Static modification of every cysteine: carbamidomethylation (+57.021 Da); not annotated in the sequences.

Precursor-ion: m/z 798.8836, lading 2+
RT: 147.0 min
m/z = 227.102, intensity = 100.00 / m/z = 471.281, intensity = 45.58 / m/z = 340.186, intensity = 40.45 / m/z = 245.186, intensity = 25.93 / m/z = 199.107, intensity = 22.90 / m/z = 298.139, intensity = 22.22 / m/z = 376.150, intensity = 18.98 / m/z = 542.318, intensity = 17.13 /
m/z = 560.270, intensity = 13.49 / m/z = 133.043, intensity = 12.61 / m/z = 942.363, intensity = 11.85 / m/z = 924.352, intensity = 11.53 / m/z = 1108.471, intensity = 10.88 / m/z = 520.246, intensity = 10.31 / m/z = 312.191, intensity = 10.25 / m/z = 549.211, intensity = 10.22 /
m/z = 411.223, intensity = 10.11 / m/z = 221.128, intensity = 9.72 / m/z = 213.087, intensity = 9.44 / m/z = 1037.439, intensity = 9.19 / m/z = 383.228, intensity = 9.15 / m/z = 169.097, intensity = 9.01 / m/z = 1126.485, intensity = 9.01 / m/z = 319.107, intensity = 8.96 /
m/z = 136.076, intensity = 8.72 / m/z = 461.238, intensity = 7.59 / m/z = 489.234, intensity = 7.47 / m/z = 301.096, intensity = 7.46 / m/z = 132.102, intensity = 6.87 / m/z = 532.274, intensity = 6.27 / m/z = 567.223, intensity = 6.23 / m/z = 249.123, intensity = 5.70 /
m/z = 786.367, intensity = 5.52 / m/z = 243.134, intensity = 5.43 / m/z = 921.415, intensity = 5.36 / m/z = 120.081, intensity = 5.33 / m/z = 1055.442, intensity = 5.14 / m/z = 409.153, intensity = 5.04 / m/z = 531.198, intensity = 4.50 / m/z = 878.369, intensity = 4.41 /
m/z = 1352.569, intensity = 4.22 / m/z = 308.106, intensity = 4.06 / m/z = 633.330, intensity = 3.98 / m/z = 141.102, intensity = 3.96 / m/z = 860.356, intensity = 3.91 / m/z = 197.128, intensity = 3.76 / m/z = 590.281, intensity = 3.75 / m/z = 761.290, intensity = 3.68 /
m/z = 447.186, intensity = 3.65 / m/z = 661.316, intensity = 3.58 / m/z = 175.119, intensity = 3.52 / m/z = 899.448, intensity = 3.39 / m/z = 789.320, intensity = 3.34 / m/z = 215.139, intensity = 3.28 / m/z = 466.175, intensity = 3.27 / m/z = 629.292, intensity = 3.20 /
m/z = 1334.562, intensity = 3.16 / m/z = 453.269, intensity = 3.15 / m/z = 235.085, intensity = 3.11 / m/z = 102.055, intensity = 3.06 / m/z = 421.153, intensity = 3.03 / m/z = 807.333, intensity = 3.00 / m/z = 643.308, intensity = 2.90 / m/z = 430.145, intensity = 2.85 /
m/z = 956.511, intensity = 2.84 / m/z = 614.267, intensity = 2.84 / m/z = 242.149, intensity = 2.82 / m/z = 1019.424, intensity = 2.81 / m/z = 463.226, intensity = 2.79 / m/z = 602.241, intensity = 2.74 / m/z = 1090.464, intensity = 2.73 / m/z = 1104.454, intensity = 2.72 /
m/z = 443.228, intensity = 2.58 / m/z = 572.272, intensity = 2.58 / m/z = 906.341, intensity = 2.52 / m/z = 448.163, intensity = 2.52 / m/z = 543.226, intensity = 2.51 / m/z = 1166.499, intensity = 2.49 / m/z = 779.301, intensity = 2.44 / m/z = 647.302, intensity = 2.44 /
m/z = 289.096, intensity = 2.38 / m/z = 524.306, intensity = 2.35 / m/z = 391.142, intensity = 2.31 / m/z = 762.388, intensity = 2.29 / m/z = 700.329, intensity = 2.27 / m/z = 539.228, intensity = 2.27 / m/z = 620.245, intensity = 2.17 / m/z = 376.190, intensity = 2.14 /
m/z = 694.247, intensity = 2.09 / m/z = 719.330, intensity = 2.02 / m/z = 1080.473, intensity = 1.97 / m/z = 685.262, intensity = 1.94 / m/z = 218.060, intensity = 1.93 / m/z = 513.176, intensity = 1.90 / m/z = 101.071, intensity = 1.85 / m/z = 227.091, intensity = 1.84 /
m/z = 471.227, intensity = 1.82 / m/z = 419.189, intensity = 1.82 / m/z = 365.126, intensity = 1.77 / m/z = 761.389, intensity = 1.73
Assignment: TFCGTPDYIAPEII
Est. probability: 50%
Alternatives: TFCGTPDYIAPEIL, 50%
These differ only by I and L, which have the same mass.
Measured neutral mass: 1595.753 Da
Fragment ions, assuming the first:
- immonium E, 102.06
- immonium F, 120.08
- y1, 132.10
- immonium C(cam), 133.04
- immonium Y, 136.08
- a2, 221.13
- y2, 245.19
- b2, 249.12
- int APE, 298.14
- int CGT-H2O, 301.10
- int CGT, 319.11
- int PEI, 340.19
- int FCG, 365.13
- int PDY, 376.15
- b3-H2O, 391.14
- b3, 409.15
- int IAPE, 411.22
- b4-H2O, 448.16
- y4-H2O, 453.27
- b4, 466.18
- y4, 471.28
- int PDYI, 489.23
- y5-H2O, 524.31
- a5, 539.23
- y5, 542.32
- b5-H2O, 549.21
- int PDYIA, 560.27
- b5, 567.22
- b7-H2O, 761.29
- b7, 779.30
- b8-H2O, 924.35
- b8, 942.36
- b9-H2O, 1037.44
- b9, 1055.44
- b10-H2O, 1108.47
- b10, 1126.49
- b12-H2O, 1334.56
- b12, 1352.57

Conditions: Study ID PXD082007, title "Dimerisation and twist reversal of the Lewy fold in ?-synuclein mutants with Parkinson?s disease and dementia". Biological source: Homo sapiens. Experimental condition: material: brain; extract: sarkosyl-insoluble fraction; clinical group: Parkinson's disease; method: label-free LC-MS/MS, Q Exactive Plus. Peptides were produced with trypsin as the protease. Fragmentation: HCD.